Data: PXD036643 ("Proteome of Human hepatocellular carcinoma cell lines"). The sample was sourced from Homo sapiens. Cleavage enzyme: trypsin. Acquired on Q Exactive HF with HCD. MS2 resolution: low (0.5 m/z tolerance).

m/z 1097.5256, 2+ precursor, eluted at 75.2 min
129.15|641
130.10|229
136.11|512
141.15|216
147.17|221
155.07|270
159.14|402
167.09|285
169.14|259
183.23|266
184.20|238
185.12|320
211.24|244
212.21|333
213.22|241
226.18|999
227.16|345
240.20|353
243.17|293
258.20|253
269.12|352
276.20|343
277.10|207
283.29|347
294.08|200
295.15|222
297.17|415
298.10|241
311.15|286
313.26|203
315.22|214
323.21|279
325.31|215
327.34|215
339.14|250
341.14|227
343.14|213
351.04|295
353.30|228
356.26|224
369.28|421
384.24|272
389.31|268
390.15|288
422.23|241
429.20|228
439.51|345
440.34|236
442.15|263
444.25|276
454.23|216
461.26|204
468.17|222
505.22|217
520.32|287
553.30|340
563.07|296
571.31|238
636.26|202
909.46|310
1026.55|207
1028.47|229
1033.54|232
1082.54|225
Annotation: 147.17 (y1); 276.20 (y2); 389.31 (y3); 520.32 (y4); 909.46 (y7); 258.20 (b3); 129.15 (y1-H2O); 240.20 (b3-H2O); 327.34 (a4); 159.14 (immonium W)
Top hit: GSLPAGASWQNTDLFEMIEK [90%]
Modified residues: none | Mass error: -2.1 ppm | Share of listed intensity explained: 18% | Protein: Isoform 3 of Rap1 GTPase-activating protein 1 (RAP1GAP, P47736-3) | Residues: 16-35 | Taxon: Homo sapiens | Precursor neutral mass: 2193.037 Da | Stretches of unproven order: G1-L3, P4-D13, L14-E16